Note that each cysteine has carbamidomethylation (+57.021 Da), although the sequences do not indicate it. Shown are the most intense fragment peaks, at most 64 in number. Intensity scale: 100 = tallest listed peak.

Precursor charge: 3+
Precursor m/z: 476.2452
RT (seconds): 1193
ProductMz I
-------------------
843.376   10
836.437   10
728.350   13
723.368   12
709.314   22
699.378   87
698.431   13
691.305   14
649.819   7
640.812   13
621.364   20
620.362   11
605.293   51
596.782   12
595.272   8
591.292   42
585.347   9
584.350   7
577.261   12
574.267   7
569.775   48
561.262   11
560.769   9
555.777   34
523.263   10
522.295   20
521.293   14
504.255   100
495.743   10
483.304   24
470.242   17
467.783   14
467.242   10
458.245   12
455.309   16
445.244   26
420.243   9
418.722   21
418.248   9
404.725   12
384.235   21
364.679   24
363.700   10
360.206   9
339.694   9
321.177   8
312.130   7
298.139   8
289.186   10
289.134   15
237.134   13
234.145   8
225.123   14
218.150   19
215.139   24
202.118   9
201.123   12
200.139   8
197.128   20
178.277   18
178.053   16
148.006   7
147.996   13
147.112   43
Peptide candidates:
#1 RGLGVTDHNGMAAK (99%)
Modified residues: none
Elemental formula: C58H99N21O19S
Precursor error: -0.6 ppm
Matched intensity: 56%
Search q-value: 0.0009
Taxon: Homo sapiens
Residues whose order the peaks leave open: R1-G4, N9-G10
Assigned peaks:
147.112  y1
218.150  y2
289.186  y3
591.292  y6
728.350  y7
364.679  y7^2
843.376  y8
384.235  b4
483.304  b5
584.350  b6
699.378  b7
836.437  b8
418.722  b8^2
504.255  b10^2
569.775  b11^2
605.293  b12^2
640.812  b13^2
200.139  y2-18
201.123  y2-17
574.267  y6-17
495.743  b10-17^2
560.769  b11-18^2
561.262  b11-17^2
596.782  b12-17^2
455.309  a5
470.242  parent-18^3

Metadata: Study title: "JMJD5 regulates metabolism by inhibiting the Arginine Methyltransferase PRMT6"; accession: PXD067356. Organisms in this study: Homo sapiens and Mus musculus. Protease: trypsin. The instrument in this experiment was Orbitrap Fusion Lumos; ions were fragmented by HCD.